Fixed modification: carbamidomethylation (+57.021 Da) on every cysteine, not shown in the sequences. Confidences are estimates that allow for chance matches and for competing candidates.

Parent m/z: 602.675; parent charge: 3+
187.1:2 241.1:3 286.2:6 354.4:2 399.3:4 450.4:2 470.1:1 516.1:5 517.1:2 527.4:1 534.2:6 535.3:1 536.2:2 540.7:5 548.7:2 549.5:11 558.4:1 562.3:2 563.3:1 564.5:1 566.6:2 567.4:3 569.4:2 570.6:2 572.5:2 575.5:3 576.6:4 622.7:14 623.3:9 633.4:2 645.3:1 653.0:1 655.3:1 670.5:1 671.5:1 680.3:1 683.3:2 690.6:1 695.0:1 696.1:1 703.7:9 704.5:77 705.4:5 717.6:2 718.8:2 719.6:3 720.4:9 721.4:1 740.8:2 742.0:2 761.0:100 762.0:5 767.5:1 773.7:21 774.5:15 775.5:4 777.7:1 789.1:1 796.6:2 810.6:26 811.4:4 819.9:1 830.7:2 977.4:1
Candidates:
* DAVLYFSESLVPTAR[Label:13C(6)]K[Label:2H(4)] (good, 90%)
Modifications: a heavy SILAC label on R15 and a SILAC label on K16
Intensity explained: 59%
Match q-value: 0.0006
From protein: Stalled ribosome sensor GCN1 (GCN1, Q92616)
Position in protein: 1997-2012
Protein's organism: Homo sapiens
Neutral mass: 1805.003 Da
Marked peaks:
mz,ion
187.1,b2
286.2,b3
399.3,b4
549.5,y10++
562.3,b5
622.7,y11++
704.5,y12++
761.0,y13++
810.6,y14++

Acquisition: Source species: Homo sapiens. Sample details: strain: RPE-1; material: cell lysate; extract: GFP nanotrap immunoprecipitation; silac channels: GFP (light), GFP-SNX3 (medium), GFP-SNX12 (heavy). Enzymatic digestion was performed using trypsin. The measurements used LTQ Orbitrap Velos as the mass spectrometer and CID for fragmentation. The fragment scans are low resolution (about ±0.5 m/z).